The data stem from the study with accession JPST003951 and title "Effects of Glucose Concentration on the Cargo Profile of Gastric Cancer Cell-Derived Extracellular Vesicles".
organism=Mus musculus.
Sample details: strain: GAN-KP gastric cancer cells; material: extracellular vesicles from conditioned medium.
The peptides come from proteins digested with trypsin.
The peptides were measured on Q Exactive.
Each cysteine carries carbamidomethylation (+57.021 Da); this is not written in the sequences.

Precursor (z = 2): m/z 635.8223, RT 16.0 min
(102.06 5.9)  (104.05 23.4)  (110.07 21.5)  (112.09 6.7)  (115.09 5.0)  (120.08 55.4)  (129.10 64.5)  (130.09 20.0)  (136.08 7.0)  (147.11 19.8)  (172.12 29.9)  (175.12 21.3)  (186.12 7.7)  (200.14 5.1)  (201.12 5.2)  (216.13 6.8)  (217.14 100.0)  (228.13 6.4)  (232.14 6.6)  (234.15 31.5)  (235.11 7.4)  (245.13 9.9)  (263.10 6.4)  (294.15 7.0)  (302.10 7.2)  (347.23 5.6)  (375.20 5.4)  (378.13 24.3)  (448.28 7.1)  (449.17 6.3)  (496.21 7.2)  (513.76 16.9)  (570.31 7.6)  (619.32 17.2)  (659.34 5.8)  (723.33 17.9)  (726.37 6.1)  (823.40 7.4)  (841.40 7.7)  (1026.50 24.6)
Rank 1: MIGKDYDTLSK [very high]
Formula: C55H91N13O19S | Monoisotopic mass: 1269.6275 Da | Error: +2.0 ppm | Explained intensity: 57% | Cleavages seen: 8 of 10 | Protein match: BAR/IMD domain-containing adapter protein 2-like 1 (Baiap2l1, Q9DBJ3) | Neutral mass: 1269.630 Da
Peak labels:
104.05,imm M
129.10,y1-H2O+
130.09,y1-NH3+
136.08,imm Y
147.11,y1+
186.12,int. GK
201.12,int. LS
216.13,y2-H2O+
217.14,a2+
234.15,y2+
245.13,b2+
347.23,y3+
448.28,y4+
513.76,y9++
570.31,y10++
726.37,y6+
841.40,y7+
1026.50,y9+